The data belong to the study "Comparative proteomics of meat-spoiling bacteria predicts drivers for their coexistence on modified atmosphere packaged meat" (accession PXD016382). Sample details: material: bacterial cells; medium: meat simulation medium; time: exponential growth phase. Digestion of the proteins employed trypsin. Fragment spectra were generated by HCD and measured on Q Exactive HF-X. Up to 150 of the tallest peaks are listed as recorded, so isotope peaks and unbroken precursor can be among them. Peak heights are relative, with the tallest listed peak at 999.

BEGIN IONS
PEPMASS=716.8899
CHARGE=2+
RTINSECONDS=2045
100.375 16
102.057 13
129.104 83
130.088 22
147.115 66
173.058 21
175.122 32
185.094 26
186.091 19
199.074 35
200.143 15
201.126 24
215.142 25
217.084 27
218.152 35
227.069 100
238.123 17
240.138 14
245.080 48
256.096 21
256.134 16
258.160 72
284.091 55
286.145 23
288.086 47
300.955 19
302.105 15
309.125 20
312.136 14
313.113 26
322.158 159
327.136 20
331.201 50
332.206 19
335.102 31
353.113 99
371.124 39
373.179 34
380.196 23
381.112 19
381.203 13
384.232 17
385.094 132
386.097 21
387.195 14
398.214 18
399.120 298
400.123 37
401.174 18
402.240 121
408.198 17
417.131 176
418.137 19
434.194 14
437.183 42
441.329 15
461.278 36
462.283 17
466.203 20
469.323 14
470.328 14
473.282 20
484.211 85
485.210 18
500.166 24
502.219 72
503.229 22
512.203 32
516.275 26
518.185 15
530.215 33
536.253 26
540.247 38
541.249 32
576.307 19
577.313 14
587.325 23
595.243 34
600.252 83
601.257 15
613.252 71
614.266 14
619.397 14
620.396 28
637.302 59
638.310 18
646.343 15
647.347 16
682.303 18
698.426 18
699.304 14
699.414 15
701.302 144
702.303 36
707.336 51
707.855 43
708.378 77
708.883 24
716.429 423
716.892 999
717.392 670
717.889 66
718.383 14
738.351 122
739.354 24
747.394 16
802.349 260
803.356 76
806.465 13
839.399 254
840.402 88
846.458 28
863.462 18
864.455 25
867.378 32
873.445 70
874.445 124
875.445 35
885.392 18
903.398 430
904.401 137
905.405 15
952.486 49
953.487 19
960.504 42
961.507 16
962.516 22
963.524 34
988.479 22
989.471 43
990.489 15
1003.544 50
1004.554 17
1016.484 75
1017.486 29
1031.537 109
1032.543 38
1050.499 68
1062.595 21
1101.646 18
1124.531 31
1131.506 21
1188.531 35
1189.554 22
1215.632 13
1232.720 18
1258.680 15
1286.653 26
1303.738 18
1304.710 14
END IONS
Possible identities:
#1 RFNEVTVNAPSAK (fairly high)
PTMs: none
Explained intensity: 31%
Bonds covered: 7 of 12
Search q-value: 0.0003
Observed mass: 1431.765 Da
Residues whose order the peaks leave open: R1-V5, P10-S11
Identified fragments:
mz,ion
716.892,precursor++
717.392,precursor++ iso1
402.240,y4
1031.537,b9
129.104,y1-H2O
708.378,precursor-NH3++
147.115,y1
717.889,precursor++ iso2
1003.544,a9
960.504,b8
1032.543,b9 iso1
218.152,y2
846.458,b7
516.275,b9++
1286.653,b12
708.883,precursor-NH3++ iso1
201.126,y2-NH3
587.325,y6
130.088,y1-NH3
473.282,y5
384.232,y4-H2O
1004.554,a9 iso1
961.507,b8 iso1
747.394,b6
646.343,b5
200.143,y2-H2O
1215.632,b11
102.057,Imm-E
Further peaks fit a co-eluting peptide: EDGDITTTYDM[+15.9949]R (2+, m/z 716.81): y1 175.122, b2 245.080, b3 302.105, y2 322.158, b4 417.131, b5 530.215, y4 600.252, y5 701.302, y6 802.349, y7 903.398, y8 1016.484, y9 1131.506, y10 1188.531